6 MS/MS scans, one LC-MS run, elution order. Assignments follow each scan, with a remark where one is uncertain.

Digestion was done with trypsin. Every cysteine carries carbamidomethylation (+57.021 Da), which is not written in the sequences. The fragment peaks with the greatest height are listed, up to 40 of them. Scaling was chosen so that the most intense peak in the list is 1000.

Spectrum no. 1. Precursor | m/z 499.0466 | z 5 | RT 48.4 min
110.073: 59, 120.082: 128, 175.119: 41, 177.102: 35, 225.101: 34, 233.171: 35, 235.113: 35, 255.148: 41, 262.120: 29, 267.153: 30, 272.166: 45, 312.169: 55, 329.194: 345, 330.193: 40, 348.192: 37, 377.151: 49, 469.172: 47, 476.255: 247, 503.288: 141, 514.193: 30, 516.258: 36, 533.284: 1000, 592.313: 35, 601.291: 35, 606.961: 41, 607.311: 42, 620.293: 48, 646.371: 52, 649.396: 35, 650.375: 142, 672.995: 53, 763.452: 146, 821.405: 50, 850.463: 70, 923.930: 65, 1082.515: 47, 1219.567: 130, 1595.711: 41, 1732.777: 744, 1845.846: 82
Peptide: HSEDTADRPPLHFNDLLGFGPR, 90%
PTMs: none
Molecular formula: C110H163N33O34
Intensity explained: 74%
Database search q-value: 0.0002
Peak labels:
175.119	y1
272.166	y2
329.194	y3
476.255	y4
533.284	y5
267.153	y5^2
646.371	y6
225.101	b2
469.172	b4
1219.567	b11
1732.777	b15
1845.846	b16
255.148	y2-NH3
312.169	y3-NH3
516.258	y5-NH3
601.291	b11-H2O^2
262.120	FN internal
377.151	FND internal
110.073	H immonium
120.082	F immonium
330.193	y3 M+1

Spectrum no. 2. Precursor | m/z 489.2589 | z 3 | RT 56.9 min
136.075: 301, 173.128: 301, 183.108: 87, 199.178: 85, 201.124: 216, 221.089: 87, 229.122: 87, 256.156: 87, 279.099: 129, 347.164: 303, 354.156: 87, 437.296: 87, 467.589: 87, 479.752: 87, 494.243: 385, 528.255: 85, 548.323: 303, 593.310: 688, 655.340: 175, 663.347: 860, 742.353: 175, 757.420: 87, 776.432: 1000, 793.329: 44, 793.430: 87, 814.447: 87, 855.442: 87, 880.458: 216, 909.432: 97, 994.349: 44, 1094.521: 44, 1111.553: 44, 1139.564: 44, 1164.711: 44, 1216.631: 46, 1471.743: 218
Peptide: TASNVISSIVFGDR, 90%
PTMs: none
Molecular formula: C63H104N18O22
Intensity explained: 27%
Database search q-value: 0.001
Peak labels:
347.164	y3
494.243	y4
593.310	y5
793.430	y7
880.458	y8
655.340	b7-H2O

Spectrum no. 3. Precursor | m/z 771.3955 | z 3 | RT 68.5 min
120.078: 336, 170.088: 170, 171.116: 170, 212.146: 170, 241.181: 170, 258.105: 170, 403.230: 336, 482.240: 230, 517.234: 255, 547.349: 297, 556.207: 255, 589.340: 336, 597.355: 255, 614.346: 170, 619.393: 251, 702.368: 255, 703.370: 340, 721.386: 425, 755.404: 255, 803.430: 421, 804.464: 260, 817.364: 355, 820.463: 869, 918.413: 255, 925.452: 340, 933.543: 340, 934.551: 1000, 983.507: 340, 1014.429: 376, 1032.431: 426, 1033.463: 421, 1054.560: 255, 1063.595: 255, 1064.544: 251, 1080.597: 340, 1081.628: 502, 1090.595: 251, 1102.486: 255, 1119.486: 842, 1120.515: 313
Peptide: QPLGPIDVLFLSGGTDGQDGPTK, 90%
PTMs: none
Molecular formula: C102H162N26O35
Intensity explained: 49%
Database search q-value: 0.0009
Peak labels:
702.368	y7
817.364	y8
918.413	y9
1032.431	y11
1119.486	y12
721.386	b7
820.463	b8
933.543	b9
1080.597	b10
1014.429	y11-H2O
1102.486	y12-NH3
589.340	b6-NH3
703.370	b7-H2O
803.430	b8-NH3
1063.595	b10-NH3
171.116	LG internal
120.078	F immonium

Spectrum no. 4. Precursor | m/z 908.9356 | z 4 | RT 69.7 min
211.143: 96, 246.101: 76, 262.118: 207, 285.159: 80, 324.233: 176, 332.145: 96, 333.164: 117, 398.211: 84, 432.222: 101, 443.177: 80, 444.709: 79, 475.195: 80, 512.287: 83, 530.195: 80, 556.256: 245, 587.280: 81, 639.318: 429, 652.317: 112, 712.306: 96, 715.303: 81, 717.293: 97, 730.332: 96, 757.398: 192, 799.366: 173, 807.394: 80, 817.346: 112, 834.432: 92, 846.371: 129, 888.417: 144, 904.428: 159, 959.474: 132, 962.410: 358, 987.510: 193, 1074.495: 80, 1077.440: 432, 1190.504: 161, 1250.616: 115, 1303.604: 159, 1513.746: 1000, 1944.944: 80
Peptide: VNECTEILSSPGCQIFNAVPILIDYCPGSHNK, 90%
PTMs: only the fixed ones
Molecular formula: C157H246N42O51S3
Intensity explained: 73%
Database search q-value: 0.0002
Peak labels:
398.211	y3
639.318	y6
799.366	y7
962.410	y8
1077.440	y9
1190.504	y10
1303.604	y11
652.317	y11^2
1513.746	y13
757.398	y13^2
1944.944	y17
1250.616	y22^2
846.371	b7
959.474	b8
904.428	precursor-H2O^4
211.143	PI internal
262.118	FN internal
285.159	NAV internal
324.233	PIL internal
432.222	FNAV internal
443.177	PGCQ internal
556.256	PGCQI internal

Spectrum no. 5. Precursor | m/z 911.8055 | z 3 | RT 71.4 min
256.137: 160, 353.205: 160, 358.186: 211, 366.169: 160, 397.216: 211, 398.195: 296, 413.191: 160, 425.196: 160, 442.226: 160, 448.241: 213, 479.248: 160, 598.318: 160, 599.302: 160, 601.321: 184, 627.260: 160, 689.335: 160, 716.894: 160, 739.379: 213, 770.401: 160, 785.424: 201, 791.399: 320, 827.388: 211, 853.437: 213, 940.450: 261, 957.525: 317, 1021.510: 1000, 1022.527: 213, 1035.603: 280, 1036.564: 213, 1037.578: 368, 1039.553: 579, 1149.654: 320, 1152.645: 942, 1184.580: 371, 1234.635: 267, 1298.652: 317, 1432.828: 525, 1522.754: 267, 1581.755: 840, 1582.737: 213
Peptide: KEPVGVCGIVIPWNYPLM[Oxidation]MLSWK, 55%; else KEPVGVCGIVIPWNYPLMM[Oxidation]LSWK, 35%
The fragments leave the site open.
Peak labels, assuming the first:
1021.510	y8
1184.580	y9
1298.652	y10
1581.755	y12
791.399	y12^2
770.401	b7
827.388	b8
1039.553	b10
1152.645	b11
957.525	y8-CH4SO
1234.635	y10-CH4SO
1022.527	b10-NH3
397.216	IPW internal
689.335	PLM[Oxidation]MLS internal
1582.737	y12 M+1

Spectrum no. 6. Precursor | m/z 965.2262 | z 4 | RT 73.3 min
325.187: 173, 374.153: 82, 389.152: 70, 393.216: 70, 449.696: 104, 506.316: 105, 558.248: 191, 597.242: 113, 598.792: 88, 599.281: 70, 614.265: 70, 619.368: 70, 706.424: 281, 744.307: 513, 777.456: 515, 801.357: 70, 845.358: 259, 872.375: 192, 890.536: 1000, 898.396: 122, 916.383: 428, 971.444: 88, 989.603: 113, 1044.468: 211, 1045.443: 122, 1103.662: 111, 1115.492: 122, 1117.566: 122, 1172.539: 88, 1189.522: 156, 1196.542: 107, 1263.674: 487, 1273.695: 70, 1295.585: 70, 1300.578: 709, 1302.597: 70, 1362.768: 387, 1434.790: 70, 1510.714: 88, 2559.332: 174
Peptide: HLCDAFTAQAGQPINPNTM[Oxidation]LNNAVCNVIASLIFAR, 99%
PTMs: oxidation on M19
Molecular formula: C166H265N49O51S3
Intensity explained: 82%
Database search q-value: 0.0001
Peak labels:
393.216	y3
506.316	y4
619.368	y5
706.424	y6
777.456	y7
890.536	y8
989.603	y9
1103.662	y10
1263.674	y11
1362.768	y12
1117.566	y20^2
597.242	b5
744.307	b6
845.358	b7
916.383	b8
1044.468	b9
1115.492	b10
558.248	b10^2
1172.539	b11
1300.578	b12
1510.714	b14
898.396	b8-H2O
449.696	b8-H2O^2
325.187	PIN internal
374.153	VCN internal
389.152	LCD internal